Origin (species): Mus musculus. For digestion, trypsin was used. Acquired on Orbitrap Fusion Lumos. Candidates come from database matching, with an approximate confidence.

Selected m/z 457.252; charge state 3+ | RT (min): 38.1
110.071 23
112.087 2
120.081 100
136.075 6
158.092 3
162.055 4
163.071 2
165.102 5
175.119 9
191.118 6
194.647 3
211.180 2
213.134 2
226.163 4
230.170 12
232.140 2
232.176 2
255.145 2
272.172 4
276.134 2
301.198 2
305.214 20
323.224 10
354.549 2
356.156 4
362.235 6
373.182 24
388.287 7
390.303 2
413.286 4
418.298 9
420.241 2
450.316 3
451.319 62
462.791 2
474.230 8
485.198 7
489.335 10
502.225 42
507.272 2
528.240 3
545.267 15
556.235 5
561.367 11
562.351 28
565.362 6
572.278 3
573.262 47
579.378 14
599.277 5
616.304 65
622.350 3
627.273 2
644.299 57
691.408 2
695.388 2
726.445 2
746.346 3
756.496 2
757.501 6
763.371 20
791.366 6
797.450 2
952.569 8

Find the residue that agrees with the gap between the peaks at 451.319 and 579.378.
The gap comes to 128.059. The residue that fits is glutamine (Q), residue mass 128.059.

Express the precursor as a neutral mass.
Evaluating 3 × (m/z − 1.00728) gives 1368.734 Da.

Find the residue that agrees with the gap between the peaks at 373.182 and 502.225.
Observed difference: 129.043. Matching residue: glutamate (E). Residue mass: 129.043.

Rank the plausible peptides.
{"RTDEAAFQK(tmtpro)": 0.99}

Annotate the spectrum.
Imm-F = 120.081 | a6+ = 616.304 | y1+ = 451.319 | b6+ = 644.299 | b5+ = 573.262 | b4+ = 502.225 | y2-NH3+ = 562.351 | b3+ = 373.182 | a7+ = 763.371 | tag ion = 305.214 | a5+ = 545.267 | y2+ = 579.378 | y2-H2O+ = 561.367 | a4+ = 474.230 | b4-NH3+ = 485.198 | b7+ = 791.366 | b5-NH3+ = 556.235 | b3-NH3+ = 356.156 | y1++ = 226.163 | y3+ = 726.445 | int(FQ) = 276.134 | b6-NH3+ = 627.273 | Imm-R-NH3 = 112.087

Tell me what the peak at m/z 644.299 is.
m/z 644.299 is due to b6+, that is, the first 6 residues (RTDEAA), charge 1+.

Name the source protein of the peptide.
Protein S100-A4 (S100a4, P07091), residues 49 to 57.

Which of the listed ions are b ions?
b3, b4, b5, b6 and b7.

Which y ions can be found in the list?
y1, y2 and y3.